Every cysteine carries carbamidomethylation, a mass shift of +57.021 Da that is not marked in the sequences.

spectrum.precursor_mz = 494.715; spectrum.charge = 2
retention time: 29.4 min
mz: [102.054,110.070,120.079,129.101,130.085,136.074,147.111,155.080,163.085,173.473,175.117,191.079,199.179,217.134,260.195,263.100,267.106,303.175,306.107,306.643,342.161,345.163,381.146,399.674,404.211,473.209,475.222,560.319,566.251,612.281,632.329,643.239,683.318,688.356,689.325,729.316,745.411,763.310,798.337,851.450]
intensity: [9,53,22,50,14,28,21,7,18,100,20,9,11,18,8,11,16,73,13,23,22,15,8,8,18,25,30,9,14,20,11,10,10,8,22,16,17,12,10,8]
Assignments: 175.117 [y1 +R], 303.175 [y2 +Q], 475.222 [y4 +GD], 612.281 [y5 +H], 306.643 [y5 2+], 683.318 [y6 +A], 342.161 [y6 2+], 798.337 [y7 +D], 399.674 [y7 2+], 191.079 [b1 +[+43.0058]-F], 306.107 [b2 +D], 163.085 [a1], 381.146 [internal DAHG], 110.070 [immonium H], 120.079 [immonium F]
What it could be: {"[+43.0058]-FDAHGDQR": 0.85}
Observed mass: 987.415 Da; Order not shown by the fragments: G5-D6

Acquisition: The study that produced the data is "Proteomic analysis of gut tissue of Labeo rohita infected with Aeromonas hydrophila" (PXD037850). The material is from Labeo rohita. The sample: material: intestine tissue; treatment: vehicle (PBS injection); time: 48 hours post infection. Peptides were produced with trypsin as the protease. Mass spectrometer Orbitrap Fusion, fragmentation HCD.